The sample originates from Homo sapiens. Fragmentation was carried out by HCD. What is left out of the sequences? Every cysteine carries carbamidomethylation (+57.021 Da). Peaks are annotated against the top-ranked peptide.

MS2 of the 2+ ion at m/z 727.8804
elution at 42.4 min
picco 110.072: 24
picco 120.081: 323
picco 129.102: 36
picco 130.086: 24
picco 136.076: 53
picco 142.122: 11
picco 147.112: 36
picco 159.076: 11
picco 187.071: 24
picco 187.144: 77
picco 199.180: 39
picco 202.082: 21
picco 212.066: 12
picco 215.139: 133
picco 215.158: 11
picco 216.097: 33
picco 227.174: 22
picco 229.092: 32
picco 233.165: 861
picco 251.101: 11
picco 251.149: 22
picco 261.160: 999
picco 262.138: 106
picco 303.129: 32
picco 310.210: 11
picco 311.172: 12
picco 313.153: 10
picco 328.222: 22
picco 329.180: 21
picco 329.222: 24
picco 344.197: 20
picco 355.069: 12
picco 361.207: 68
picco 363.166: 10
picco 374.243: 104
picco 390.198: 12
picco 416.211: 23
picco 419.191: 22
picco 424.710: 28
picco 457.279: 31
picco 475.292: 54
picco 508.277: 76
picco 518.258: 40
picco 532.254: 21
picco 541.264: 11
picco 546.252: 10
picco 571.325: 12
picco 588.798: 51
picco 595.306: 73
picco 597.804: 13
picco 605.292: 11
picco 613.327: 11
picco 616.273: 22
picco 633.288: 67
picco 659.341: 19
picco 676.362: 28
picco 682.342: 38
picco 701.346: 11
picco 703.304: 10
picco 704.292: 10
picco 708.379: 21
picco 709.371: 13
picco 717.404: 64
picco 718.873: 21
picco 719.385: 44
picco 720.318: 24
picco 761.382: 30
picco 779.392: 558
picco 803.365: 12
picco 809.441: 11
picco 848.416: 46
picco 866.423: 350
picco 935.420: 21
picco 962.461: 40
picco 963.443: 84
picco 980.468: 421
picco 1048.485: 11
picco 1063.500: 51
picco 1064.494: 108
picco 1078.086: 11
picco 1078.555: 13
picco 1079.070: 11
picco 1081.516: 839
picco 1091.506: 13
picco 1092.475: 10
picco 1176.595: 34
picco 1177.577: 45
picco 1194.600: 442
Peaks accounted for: 120.081 = Imm-F; 129.102 = y1-H2O; 130.086 = y1-NH3; 147.112 = y1; 187.144 = IT-CO internal; 199.180 = LI-CO internal; 202.082 = NS internal; 215.139 = IT internal; 216.097 = TN internal; 227.174 = LI internal; 233.165 = a2; 261.160 = b2; 262.138 = y2; 303.129 = TNS internal; 310.210 = LIT-H2O internal; 311.172 = ITN-H2O internal; 328.222 = LIT internal; 329.180 = ITN internal; 361.207 = y3; 374.243 = b3; 390.198 = y7²⁺; 416.211 = ITNS internal; 419.191 = PSSF internal; 424.710 = y8-H2O²⁺; 457.279 = b4-H2O; 475.292 = b4; 508.277 = y4; 518.258 = PSSFV internal; 532.254 = y10-H2O²⁺; 541.264 = y10²⁺; 571.325 = b5-H2O; 588.798 = y11-H2O²⁺; 595.306 = y5; 597.804 = y11²⁺; 633.288 = PSSFVD internal; 659.341 = b6-NH3; 676.362 = b6; 682.342 = y6; 718.873 = prec-H2O²⁺; 761.382 = y7-H2O; 779.392 = y7; 848.416 = y8-H2O; 866.423 = y8; 962.461 = y9-H2O; 963.443 = y9-NH3; 980.468 = y9; 1063.500 = y10-H2O; 1064.494 = y10-NH3; 1081.516 = y10; 1176.595 = b11-NH3; 1177.577 = y11-NH3; 1194.600 = y11
Putative peptide: FLITNSPSSFVDK (near certain)
Chemical formula: C67H103N15O21
Calculated monoisotopic mass: 1453.7453 Da
Intensity explained: 91%
Order not shown by the fragments: F1-L2